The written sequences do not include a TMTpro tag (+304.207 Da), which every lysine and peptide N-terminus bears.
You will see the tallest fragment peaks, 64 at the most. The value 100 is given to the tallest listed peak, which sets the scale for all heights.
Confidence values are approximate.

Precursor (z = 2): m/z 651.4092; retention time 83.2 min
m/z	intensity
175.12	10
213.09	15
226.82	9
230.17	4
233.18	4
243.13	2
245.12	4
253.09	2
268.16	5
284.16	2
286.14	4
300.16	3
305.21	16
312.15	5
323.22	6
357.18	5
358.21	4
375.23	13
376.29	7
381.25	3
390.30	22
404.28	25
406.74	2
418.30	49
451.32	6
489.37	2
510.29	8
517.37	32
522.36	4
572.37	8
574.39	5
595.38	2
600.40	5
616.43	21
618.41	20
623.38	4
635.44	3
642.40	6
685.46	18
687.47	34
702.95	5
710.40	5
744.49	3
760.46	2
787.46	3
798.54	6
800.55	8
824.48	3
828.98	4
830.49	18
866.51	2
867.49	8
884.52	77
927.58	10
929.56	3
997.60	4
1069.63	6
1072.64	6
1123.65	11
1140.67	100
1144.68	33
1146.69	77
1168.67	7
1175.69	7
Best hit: LPGILELSR
Match confidence: 0.99
Modified residues: only the fixed ones; Molecular formula: C53[13C]7H105N13[15N]2O16; Calculated mass: 1300.8039 Da; Error: -0.1 ppm; Intensity explained: 34%; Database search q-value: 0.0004; Observed mass: 1300.804 Da; Order not shown by the fragments: L7-S8
Ions assigned:
175.12	10	y1
213.09	15	?
226.82	9	?
230.17	4	?
233.18	4	?
243.13	2	?
245.12	4	y2-NH3
253.09	2	?
268.16	5	PGI internal
284.16	2	?
286.14	4	?
300.16	3	?
305.21	16	cleaved tag
312.15	5	?
323.22	6	?
357.18	5	?
358.21	4	y3-NH3
375.23	13	y3
376.29	7	?
381.25	3	PGIL internal
390.30	22	a1
404.28	25	?
406.74	2	?
418.30	49	b1
451.32	6	?
489.37	2	?
510.29	8	PGILE internal
517.37	32	?
522.36	4	?
572.37	8	b3
574.39	5	?
595.38	2	?
600.40	5	?
616.43	21	?
618.41	20	?
623.38	4	PGILEL internal
635.44	3	?
642.40	6	precursor-H2O++
685.46	18	b4
687.47	34	?
702.95	5	?
710.40	5	?
744.49	3	?
760.46	2	?
787.46	3	y7
798.54	6	b5
800.55	8	?
824.48	3	?
828.98	4	?
830.49	18	?
866.51	2	y8-H2O
867.49	8	y8-NH3
884.52	77	y8
927.58	10	b6
929.56	3	?
997.60	4	?
1069.63	6	?
1072.64	6	?
1123.65	11	?
1140.67	100	?
1144.68	33	?
1146.69	77	?
1168.67	7	?
1175.69	7	?

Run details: Cleavage enzyme: trypsin. MS instrument: Orbitrap Fusion Lumos.